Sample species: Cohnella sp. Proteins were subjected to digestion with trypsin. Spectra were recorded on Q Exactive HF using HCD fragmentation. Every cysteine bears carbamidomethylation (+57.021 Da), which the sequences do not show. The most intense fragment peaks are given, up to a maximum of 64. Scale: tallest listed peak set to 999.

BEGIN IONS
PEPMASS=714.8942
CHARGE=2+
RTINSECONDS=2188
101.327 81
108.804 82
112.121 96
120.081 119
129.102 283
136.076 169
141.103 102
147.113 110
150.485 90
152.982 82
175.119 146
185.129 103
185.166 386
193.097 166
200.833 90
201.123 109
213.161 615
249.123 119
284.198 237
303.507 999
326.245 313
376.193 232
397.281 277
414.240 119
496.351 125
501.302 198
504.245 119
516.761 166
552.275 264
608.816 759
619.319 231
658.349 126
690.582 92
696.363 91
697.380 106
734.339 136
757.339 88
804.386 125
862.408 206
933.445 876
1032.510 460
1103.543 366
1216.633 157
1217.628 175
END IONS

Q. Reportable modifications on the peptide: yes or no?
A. Modifications to report: none.

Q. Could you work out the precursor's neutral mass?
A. Neutral mass: 1427.774 Da; formula: (m/z − 1.00728) × 2.

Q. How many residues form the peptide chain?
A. Peptide length = 13 residues.

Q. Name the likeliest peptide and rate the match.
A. LVIAVAQDKDSNR
Conf.: high, 99%

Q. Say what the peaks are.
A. 175.119 = y1; 185.129 = internal-IA; 185.166 = a2; 213.161 = b2; 284.198 = internal-VIA; 326.245 = b3; 376.193 = y3; 397.281 = b4; 496.351 = b5; 516.761 = y9++; 552.275 = y10++; 608.816 = y11++; 619.319 = y5; 658.349 = y12++; 734.339 = y6; 862.408 = y7; 933.445 = y8; 1032.510 = y9; 1103.543 = y10; 1216.633 = y11; 1217.628 = y11 iso1

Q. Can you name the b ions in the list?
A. b2, b3, b4 and b5.

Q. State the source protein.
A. Cyclic-di-AMP receptor (KB449_31200, A0ABT6TSG9, Cohnella hashimotonis), residues 3 to 15.

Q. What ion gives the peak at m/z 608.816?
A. Peak at m/z 608.816, assigned y11++: the last 11 residues (IAVAQDKDSNR), charge 2+.

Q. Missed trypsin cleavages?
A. 1 skipped, after K9.